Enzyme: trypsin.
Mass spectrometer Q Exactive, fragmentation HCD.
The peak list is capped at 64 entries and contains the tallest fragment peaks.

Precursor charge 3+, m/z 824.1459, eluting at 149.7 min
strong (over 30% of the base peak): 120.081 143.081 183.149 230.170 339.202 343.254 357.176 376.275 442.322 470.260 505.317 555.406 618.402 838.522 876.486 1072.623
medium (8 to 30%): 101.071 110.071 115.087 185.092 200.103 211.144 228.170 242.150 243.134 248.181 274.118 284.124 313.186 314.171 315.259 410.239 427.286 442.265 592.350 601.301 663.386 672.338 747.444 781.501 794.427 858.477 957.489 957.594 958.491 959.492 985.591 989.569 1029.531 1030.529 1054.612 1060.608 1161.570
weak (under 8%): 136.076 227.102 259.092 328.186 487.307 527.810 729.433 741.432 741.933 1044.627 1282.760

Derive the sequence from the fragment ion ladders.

Charge 3+ and m/z 824.1459 put the neutral mass of the precursor at 2469.416 Da.

Reading the y ions from the C-terminus, with water plus a proton (19.018) as the start:
y1 376.275: +357.257 = K(+229.16)
y2 505.317: +129.042 = E
y3 618.402: +113.085 = L/I
y4 747.444: +129.042 = E
y5 876.486: +129.042 = E
y6 989.569: +113.083 = L/I
y7 1060.608: +71.039 = A
From: last y ion; to: whole peptide (MH+); difference: 1409.82 = a gap of unknown composition

The b series goes from the N-terminus, and its starting value is a proton (1.007):
b1 343.254: +342.247 = L/I with the terminal +229.16
b2 442.322: +99.068 = V
b3 555.406: +113.084 = L/I
b5 781.501: +226.095 = possibly E + P (order not shown)
b6 838.522: +57.021 = G
b7 985.591: +147.069 = F
b8 1072.623: +87.032 = S
b10 1282.760: +210.137 = possibly L/I + P (order not shown)

From b 1282.760, y 1060.608 and the neutral mass: 128.06 = Q

That gives [TMT6plex]-LVL(226.095 Da)GFS(210.137 Da)QALEELEK[TMT6plex]; these steps do not settle the rest. L = Leu or Ile.

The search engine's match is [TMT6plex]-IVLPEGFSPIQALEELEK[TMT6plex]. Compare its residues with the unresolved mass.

The gap of 226.095 is PE, calculated 226.095.
The gap of 210.137 is PI, calculated 210.137.
Its calculated mass is 2469.414 Da, and the precursor gives 2469.416.

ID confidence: 99%
Ion assignments:
mz,ion
376.28,y1
505.32,y2
618.40,y3
747.44,y4
876.49,y5
989.57,y6
1060.61,y7
343.25,b1
442.32,b2
555.41,b3
781.50,b5
838.52,b6
985.59,b7
1072.62,b8
1282.76,b10
487.31,y2-H2O
729.43,y4-H2O
858.48,y5-H2O
1054.61,b8-H2O
315.26,a1
957.59,a7
1044.63,a8
183.15,internal LP-CO
185.09,internal SP
200.10,internal QA
211.14,internal LP
227.10,internal PE
242.15,internal IQ
243.13,internal LE
259.09,internal EE
284.12,internal PEG
313.19,internal IQA
314.17,internal ALE
339.20,internal PIQ
410.24,internal PIQA
101.07,imm Q
120.08,imm F
230.17,intact tag